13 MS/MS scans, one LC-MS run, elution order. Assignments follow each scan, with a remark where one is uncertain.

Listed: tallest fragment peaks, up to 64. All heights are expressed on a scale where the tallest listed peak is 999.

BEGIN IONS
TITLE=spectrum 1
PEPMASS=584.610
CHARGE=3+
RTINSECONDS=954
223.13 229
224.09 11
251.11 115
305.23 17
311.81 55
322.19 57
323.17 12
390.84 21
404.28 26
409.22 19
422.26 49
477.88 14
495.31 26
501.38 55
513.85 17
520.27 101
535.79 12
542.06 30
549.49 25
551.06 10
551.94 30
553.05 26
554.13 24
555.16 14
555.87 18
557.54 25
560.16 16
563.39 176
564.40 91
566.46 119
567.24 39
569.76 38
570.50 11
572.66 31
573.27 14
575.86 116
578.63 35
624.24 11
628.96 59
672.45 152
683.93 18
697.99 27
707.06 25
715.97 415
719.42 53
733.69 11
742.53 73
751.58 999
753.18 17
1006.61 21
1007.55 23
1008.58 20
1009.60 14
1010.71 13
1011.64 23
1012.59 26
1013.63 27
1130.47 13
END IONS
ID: SYASSETM(+15.99)VRGHGPTR
Assignment confidence: 99%
Matched peaks: 223.13 is a2, 251.11 is b2, 322.19 is b3, 390.84 is y7(2+), 501.38 is y14(3+), 628.96 is y11(2+), 672.45 is y12(2+), 715.97 is y13(2+), 742.53 is y14-H2O(2+), 751.58 is y14(2+)

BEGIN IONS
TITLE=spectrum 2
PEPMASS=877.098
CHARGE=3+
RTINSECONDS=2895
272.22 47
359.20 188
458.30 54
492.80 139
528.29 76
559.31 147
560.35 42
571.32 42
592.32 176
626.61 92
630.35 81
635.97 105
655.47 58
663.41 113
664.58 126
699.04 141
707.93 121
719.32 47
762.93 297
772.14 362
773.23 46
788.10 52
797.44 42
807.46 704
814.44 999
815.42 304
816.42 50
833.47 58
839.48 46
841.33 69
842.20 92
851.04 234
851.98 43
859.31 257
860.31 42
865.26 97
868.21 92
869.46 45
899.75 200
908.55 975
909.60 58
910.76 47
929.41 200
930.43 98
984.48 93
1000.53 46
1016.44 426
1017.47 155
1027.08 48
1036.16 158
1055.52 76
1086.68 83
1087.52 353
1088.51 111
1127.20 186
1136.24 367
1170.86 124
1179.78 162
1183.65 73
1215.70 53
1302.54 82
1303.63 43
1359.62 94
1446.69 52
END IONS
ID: (+304.21)-EHANIDAQSGSQASN(+0.98)PSATVSPR
Assignment confidence: 99%
Matched peaks: 272.22 is y2, 359.20 is y3, 458.30 is y4, 492.80 is b6(2+), 528.29 is b7(2+), 559.31 is y5, 560.35 is y5+i, 571.32 is b2, 592.32 is b8(2+), 630.35 is y6, 635.97 is b9(2+), 664.58 is b10(2+), 699.04 is b11-H2O(2+), 707.93 is b11(2+), 762.93 is b12-H2O(2+), 772.14 is b12(2+), 788.10 is y16(2+), 797.44 is y8-NH3, 807.46 is b13(2+), 814.44 is y8, 815.42 is y8+i, 851.04 is b14(2+), 869.46 is b5, 908.55 is b15(2+), 929.41 is y9, 930.43 is y9+i, 984.48 is b6, 1000.53 is b17(2+), 1016.44 is y10, 1017.47 is y10+i, 1027.08 is b18-H2O(2+), 1036.16 is b18(2+), 1055.52 is b7, 1086.68 is b19(2+), 1087.52 is y11, 1088.51 is y11+i, 1127.20 is b20-H2O(2+), 1136.24 is b20(2+), 1179.78 is b21(2+), 1183.65 is b8, 1215.70 is y12, 1302.54 is y13, 1303.63 is y13+i, 1359.62 is y14, 1446.69 is y15

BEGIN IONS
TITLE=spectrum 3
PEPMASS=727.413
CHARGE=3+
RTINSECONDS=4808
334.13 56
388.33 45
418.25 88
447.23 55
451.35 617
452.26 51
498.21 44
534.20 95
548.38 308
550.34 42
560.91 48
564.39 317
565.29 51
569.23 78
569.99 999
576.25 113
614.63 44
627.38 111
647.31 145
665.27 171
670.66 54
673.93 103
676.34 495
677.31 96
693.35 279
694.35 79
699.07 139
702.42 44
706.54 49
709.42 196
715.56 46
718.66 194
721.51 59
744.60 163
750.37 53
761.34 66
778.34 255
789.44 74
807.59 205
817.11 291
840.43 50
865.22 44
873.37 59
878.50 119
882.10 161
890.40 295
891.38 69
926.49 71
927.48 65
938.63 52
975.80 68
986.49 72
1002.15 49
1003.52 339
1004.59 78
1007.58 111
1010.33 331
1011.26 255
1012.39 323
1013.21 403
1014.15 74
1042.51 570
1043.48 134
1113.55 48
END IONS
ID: (+304.21)-IC(+57.02)DFSN(+0.98)ASK(+304.21)PK(+304.21)
Assignment confidence: 99%
Matched peaks: 418.25 is b1, 451.35 is y1, 452.26 is y1+i, 548.38 is y2, 550.34 is a2, 569.99 is y5(2+), 627.38 is y6(2+), 665.27 is a3, 693.35 is b3, 694.35 is b3+i, 744.60 is y8(2+), 817.11 is b9(2+), 840.43 is b4, 882.10 is y10(2+), 1042.51 is b6, 1043.48 is b6+i, 1113.55 is b7

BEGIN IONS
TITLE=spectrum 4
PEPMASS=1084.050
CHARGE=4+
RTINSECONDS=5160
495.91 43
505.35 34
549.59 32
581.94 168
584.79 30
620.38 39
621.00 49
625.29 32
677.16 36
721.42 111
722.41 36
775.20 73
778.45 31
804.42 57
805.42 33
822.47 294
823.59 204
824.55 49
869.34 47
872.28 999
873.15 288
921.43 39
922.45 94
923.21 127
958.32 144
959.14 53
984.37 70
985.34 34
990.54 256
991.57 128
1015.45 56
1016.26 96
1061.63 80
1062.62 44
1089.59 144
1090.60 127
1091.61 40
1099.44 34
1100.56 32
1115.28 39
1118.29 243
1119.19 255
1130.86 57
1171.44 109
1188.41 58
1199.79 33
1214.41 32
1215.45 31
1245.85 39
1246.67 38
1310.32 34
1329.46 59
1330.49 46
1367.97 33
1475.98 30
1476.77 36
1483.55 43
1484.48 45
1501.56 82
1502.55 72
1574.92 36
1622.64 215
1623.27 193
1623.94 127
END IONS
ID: (+304.21)-TVSETPAVPPVSEDEDDDDDATPPPVIAPRPEHTK(+304.21) as its M+1 isotope
Assignment confidence: 99%
Matched peaks: 505.35 is b2, 620.38 is y8(2+), 677.16 is y9(2+), 721.42 is b4, 722.41 is b4+i, 775.20 is y11(2+), 804.42 is b5-H2O, 805.42 is b5-H2O+i, 822.47 is b5, 872.28 is y13(2+), 922.45 is y14(2+) or b15(2+), 958.32 is y15(2+), 990.54 is b7, 991.57 is b7+i, 1061.63 is a8, 1089.59 is b8, 1130.86 is y18(2+), 1188.41 is y19(2+), 1245.85 is y20(2+), 1310.32 is y21(2+), 1475.98 is y24(2+), 1622.64 is y27(2+) or b29-H2O(2+)

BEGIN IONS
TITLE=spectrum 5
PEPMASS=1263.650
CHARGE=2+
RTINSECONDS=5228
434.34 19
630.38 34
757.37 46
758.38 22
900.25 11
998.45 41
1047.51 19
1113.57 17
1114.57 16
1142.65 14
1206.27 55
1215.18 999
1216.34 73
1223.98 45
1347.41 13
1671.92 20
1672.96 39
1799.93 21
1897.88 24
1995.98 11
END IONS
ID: (+304.21)-EPVPAWEGK(+304.21)S(+79.97)PEQEVR
Assignment confidence: 85%
Other contenders: something else, 15%
Matched peaks: 434.34 is b1, 630.38 is b3, 757.37 is y6, 758.38 is y6+i, 1113.57 is b7, 1142.65 is a8, 1671.92 is b10-H3PO4, 1799.93 is y12

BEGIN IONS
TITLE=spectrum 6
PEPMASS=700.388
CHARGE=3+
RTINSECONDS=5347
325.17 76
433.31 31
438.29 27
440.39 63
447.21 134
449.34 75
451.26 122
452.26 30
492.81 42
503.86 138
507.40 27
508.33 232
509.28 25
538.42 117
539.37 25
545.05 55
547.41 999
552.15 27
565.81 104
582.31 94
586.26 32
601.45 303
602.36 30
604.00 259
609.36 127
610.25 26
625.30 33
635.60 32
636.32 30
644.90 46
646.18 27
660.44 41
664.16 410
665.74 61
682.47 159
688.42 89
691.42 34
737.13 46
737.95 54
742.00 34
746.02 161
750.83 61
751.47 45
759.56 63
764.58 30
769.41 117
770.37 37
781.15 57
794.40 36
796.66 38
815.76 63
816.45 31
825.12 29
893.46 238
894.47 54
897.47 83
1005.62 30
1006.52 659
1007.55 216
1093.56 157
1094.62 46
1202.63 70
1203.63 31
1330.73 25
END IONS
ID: (+304.21)-YNPN(+0.98)VLPVQC(+57.02)TGK(+304.21)
Assignment confidence: 95%
Matched peaks: 433.31 is y1-H2O, 447.21 is b5(2+), 449.34 is y5(2+), 451.26 is y1, 452.26 is y1+i, 503.86 is b6(2+), 508.33 is y2, 509.28 is y2+i, 538.42 is y7-H2O(2+), 547.41 is y7(2+), 582.31 is b2, 601.45 is b8(2+), 604.00 is y8(2+), 609.36 is y3, 610.25 is y3+i, 746.02 is b10(2+), 759.56 is y11(2+), 769.41 is y4, 770.37 is y4+i, 794.40 is b4, 893.46 is b5, 894.47 is b5+i, 897.47 is y5, 1006.52 is b6, 1007.55 is b6+i, 1093.56 is y7, 1094.62 is y7+i, 1202.63 is b8, 1203.63 is b8+i, 1330.73 is b9

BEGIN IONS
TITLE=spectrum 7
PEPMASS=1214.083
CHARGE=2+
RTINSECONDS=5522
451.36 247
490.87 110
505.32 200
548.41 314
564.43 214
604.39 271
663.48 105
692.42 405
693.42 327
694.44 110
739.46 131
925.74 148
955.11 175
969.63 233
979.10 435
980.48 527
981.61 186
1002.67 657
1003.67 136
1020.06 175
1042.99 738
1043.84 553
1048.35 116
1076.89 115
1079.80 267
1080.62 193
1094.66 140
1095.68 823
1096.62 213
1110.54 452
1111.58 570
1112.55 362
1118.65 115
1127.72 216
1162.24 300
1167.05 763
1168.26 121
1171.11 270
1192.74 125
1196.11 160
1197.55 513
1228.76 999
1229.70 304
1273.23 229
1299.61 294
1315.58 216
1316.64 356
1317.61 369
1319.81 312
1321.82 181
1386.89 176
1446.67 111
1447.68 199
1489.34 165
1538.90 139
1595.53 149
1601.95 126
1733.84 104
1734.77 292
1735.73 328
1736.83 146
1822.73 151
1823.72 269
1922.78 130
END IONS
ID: (+304.21)-TVVSC(+57.02)EGYDSSEDQYILR as its M+2 isotope
Assignment confidence: 80%
Other contenders: (+304.21)-TVVSC(+57.02)EGYDSSEDQ(+0.98)YILR as its M+1 isotope, 10%
Either deamidation, or the instrument picked a heavier isotope.
Matched peaks, assuming the first: 505.32 is b2, 564.43 is y4, 604.39 is b3, 663.48 is a4, 692.42 is y5, 980.48 is b6, 981.61 is b6+i, 1110.54 is y9, 1315.58 is b9, 1733.84 is b13, 1734.77 is y14, 1735.73 is y14+i

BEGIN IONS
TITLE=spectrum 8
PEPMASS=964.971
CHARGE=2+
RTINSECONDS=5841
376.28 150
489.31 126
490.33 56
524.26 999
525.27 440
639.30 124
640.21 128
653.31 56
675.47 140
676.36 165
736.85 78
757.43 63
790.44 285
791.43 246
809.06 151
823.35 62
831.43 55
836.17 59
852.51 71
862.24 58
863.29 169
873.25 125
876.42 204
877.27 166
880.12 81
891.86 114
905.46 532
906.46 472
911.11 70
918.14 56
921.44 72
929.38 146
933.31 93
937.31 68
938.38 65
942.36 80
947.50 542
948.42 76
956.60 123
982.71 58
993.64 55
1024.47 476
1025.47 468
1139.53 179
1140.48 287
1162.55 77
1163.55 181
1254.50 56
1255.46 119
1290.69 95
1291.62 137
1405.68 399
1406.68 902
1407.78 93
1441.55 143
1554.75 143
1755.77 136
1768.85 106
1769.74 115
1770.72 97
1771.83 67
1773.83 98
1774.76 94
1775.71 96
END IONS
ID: (+304.21)-ALWDDSGIQN(+0.98)AYDR
Assignment confidence: 99%
Matched peaks: 376.28 is b1, 489.31 is b2, 490.33 is b2+i, 524.26 is y4, 525.27 is y4+i, 639.30 is y5, 675.47 is b3, 790.44 is b4, 905.46 is b5, 937.31 is y8, 1024.47 is y9, 1139.53 is y10, 1162.55 is b8, 1254.50 is y11, 1290.69 is b9, 1405.68 is b10

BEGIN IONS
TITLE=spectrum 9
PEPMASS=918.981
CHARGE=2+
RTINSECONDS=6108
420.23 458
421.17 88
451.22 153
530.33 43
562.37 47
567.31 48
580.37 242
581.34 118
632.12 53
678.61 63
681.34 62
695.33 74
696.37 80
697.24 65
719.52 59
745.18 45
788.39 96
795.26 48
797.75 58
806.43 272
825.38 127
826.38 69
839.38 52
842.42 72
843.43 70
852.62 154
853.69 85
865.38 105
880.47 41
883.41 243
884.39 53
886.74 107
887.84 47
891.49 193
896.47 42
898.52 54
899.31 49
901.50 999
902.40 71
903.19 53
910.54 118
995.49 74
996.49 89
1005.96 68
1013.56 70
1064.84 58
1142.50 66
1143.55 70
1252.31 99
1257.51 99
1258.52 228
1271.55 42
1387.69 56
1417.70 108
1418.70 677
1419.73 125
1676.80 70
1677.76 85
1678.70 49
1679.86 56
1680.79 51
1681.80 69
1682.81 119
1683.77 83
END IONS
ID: (+304.21)-N(+0.98)FEEVAFDEK(+304.21)
Assignment confidence: 99%
Matched peaks: 420.23 is b1, 421.17 is b1+i, 451.22 is y1, 567.31 is b2, 580.37 is y2, 581.34 is y2+i, 695.33 is y3, 696.37 is b3, 825.38 is b4, 826.38 is b4+i, 842.42 is y4, 1142.50 is b7, 1257.51 is b8, 1417.70 is y9

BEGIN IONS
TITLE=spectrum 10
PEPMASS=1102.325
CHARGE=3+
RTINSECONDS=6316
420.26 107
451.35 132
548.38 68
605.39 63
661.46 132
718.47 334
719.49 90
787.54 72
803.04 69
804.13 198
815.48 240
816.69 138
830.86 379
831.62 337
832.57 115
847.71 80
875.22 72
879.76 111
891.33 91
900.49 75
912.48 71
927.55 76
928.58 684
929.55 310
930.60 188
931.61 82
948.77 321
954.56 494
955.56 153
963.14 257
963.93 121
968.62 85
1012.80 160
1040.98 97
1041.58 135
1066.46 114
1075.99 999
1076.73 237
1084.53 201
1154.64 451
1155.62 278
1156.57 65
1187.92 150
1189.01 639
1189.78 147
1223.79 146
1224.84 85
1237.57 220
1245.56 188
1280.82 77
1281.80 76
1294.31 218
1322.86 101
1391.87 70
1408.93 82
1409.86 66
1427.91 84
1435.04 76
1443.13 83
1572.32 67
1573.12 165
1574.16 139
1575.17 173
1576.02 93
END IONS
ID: (+304.21)-DQGPILPEPPK(+304.21)N(+0.98)QGPPVVLGPIK(+304.21) as its M+1 isotope
Assignment confidence: 85%
Other contenders: something else, 15%
Matched peaks: 420.26 is b1, 451.35 is y1, 548.38 is b2, 605.39 is b3, 661.46 is y3, 718.47 is y4, 719.49 is y4+i, 815.48 is b5, 830.86 is y18(3+), 891.33 is b11(2+), 928.58 is b6, 929.55 is b6+i, 930.60 is y6, 931.61 is y6+i, 948.77 is b12(2+), 1012.80 is b13(2+), 1040.98 is b14(2+), 1075.99 is y15(2+), 1154.64 is b8, 1155.62 is b8+i, 1187.92 is b17(2+), 1189.01 is y17(2+), 1223.79 is y9, 1224.84 is y9+i, 1237.57 is b18(2+), 1245.56 is y18(2+), 1280.82 is y10, 1281.80 is y10+i, 1391.87 is y11-NH3, 1408.93 is y11, 1409.86 is y11+i, 1443.13 is y22(2+)

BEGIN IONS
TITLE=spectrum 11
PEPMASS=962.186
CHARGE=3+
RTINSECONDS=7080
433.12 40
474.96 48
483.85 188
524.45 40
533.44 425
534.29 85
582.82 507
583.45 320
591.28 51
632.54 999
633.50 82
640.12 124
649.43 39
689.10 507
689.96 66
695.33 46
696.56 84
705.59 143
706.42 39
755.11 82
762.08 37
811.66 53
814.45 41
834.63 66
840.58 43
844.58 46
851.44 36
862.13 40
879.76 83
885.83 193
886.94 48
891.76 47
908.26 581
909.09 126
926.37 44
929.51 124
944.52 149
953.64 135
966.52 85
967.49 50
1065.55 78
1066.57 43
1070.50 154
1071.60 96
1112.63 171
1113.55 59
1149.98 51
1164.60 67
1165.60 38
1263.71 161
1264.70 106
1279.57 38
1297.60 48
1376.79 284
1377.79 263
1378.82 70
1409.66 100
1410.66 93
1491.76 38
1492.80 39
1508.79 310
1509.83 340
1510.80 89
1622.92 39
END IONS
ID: (+304.21)-ACVSMLGVPVDPDTLHATLRLCLR
Assignment confidence: 55%
Other contenders: something else, 45%
Matched peaks: 483.85 is b7(2+), 533.44 is b8(2+), 689.10 is b11(2+), 755.11 is y13(2+), 862.13 is y15(2+), 966.52 is b7, 967.49 is b7+i, 1376.79 is b11, 1377.79 is b11+i, 1491.76 is y13-NH3, 1492.80 is y13-NH3+i, 1508.79 is y13, 1509.83 is y13+i

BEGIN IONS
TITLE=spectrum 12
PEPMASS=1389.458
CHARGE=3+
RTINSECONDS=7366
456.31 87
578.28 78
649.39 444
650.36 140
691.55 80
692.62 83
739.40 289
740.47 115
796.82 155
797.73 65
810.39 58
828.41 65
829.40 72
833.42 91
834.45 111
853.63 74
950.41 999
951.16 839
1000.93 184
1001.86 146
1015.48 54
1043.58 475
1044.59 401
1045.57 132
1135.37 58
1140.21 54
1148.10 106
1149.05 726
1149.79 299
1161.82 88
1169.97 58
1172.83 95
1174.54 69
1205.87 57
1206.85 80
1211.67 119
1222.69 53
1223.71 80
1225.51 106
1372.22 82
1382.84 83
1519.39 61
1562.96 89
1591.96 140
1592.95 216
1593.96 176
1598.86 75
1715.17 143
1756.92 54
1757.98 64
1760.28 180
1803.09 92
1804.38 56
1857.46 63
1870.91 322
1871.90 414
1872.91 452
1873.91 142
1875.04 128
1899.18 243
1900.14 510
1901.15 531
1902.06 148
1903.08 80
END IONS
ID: (+304.21)-DSAAPSPIPAADSLSADPVVTPPLPLPLK(+304.21)PGEPALR as its M+1 isotope
Assignment confidence: 90%
Matched peaks: 456.31 is y4, 578.28 is b3, 649.39 is b4, 650.36 is b4+i, 691.55 is y10(2+), 739.40 is y7, 740.47 is y7+i, 796.82 is y12(2+), 833.42 is b6, 950.41 is y15(2+), 1000.93 is y16(2+), 1015.48 is a8, 1043.58 is b8, 1044.59 is b8+i, 1148.10 is y19(2+), 1205.87 is y20(2+), 1211.67 is b10, 1591.96 is y12, 1870.91 is b17, 1871.90 is b17+i, 1899.18 is y15

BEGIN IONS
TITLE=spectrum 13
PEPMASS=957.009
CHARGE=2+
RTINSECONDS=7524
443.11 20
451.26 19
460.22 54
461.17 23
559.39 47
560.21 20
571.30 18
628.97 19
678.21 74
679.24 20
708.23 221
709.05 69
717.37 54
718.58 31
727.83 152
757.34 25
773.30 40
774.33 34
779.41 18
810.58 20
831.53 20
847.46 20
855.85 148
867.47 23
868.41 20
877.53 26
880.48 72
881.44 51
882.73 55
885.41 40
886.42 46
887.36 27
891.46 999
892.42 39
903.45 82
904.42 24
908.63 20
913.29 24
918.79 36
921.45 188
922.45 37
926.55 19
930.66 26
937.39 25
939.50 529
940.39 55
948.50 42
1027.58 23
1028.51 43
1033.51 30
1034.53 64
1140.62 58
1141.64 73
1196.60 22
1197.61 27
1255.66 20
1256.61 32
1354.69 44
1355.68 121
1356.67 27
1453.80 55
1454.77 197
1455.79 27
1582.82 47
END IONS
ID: (+304.21)-NANLYFLDVVQQAN
Assignment confidence: 90%
Matched peaks: 443.11 is y4-NH3, 460.22 is y4, 559.39 is y5, 560.21 is y5+i, 717.37 is b4, 773.30 is y7, 880.48 is b5, 881.44 is b5+i, 886.42 is y8, 887.36 is y8+i, 1027.58 is b6, 1033.51 is y9, 1140.62 is b7, 1196.60 is y10, 1255.66 is b8, 1354.69 is b9, 1453.80 is b10

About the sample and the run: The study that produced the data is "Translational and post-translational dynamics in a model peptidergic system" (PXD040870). Sample: Rattus norvegicus. The sample: strain: Sprague Dawley; material: supraoptic nucleus (neuronal cell bodies); group: treatments mixed within TMT plex: control and 48 h water deprivation; fraction: 13. Digestion of the proteins employed trypsin. Precursors were fragmented using CID; instrument: Orbitrap Fusion Lumos. Fragment masses are of low resolution, good to about 0.5 m/z.